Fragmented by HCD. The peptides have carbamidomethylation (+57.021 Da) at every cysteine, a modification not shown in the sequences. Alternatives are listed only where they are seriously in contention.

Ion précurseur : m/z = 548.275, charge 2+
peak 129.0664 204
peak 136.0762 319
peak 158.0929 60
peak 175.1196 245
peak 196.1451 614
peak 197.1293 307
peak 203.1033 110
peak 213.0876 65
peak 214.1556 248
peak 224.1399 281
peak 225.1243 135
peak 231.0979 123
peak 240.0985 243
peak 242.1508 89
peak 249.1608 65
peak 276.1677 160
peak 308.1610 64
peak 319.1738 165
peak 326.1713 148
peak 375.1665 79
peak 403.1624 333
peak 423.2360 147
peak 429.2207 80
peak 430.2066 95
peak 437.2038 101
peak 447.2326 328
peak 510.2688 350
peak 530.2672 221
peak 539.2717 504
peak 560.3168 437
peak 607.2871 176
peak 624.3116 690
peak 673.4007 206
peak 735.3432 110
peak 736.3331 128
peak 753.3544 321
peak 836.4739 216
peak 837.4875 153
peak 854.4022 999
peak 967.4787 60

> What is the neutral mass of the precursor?
(m/z − 1.00728) × 2 = 1094.535 Da.

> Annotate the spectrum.
158.0929 y1-NH3 | 175.1196 y1 | 203.1033 int TE-CO | 213.0876 int TE-H2O | 214.1556 a2 | 224.1399 b2-H2O | 225.1243 b2-NH3 | 231.0979 int TE | 242.1508 b2 | 276.1677 y2 | 326.1713 b3-NH3 | 423.2360 y3 | 510.2688 y4 | 539.2717 precursor-H2O 2+ | 607.2871 y5-NH3 | 624.3116 y5 | 735.3432 y6-H2O | 736.3331 y6-NH3 | 753.3544 y6 | 854.4022 y7 | 967.4787 y8

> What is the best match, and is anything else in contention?
QLTENSFTR [0.99]
Probably co-isolated: EQYLIQGSR [z=2] - 319.1738 y3 | 447.2326 y4 | 560.3168 y5 | 673.4007 y6